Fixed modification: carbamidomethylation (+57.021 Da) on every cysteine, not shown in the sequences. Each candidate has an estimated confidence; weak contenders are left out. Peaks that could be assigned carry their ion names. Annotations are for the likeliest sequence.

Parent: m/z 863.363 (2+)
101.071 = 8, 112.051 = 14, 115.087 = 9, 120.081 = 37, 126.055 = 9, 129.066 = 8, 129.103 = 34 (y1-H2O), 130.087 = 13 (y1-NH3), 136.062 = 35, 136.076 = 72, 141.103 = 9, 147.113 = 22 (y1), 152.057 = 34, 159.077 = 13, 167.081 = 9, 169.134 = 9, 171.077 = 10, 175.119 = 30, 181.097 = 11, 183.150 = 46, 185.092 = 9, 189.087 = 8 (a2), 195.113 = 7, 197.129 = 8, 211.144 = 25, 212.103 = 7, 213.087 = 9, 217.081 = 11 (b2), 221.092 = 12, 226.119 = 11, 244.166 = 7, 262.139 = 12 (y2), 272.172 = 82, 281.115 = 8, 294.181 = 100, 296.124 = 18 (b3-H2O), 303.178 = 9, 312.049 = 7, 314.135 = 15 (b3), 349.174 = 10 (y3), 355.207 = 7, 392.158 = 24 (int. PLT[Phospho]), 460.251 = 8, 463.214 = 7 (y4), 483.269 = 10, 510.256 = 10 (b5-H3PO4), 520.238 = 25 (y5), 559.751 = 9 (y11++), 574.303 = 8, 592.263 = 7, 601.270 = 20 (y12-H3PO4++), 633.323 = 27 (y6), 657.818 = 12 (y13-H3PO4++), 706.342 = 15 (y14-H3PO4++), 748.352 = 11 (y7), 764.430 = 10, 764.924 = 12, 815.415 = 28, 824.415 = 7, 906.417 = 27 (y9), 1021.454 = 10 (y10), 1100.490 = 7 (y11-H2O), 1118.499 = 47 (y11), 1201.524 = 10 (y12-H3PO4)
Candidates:
- TDPLT[Phospho]PDGTDLGNSDK [99%]
Modified residues: phosphorylation on T5; Backbone bonds with an ion: 12 of 15; Species: Neurospora crassa; Observed mass: 1724.711 Da

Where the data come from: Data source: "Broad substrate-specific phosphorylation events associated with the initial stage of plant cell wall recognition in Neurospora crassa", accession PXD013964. organism=Neurospora crassa. Sample conditions: strain: FGSC 2489; genotype: wild type; medium: Vogel's salts, pre-grown on 2% sucrose; treatment: D-glucose; dose: 2 mM; time: 2 minute; extract: IMAC phosphopeptide enrichment. The protein sample was treated with trypsin for digestion. The instrument was Q Exactive.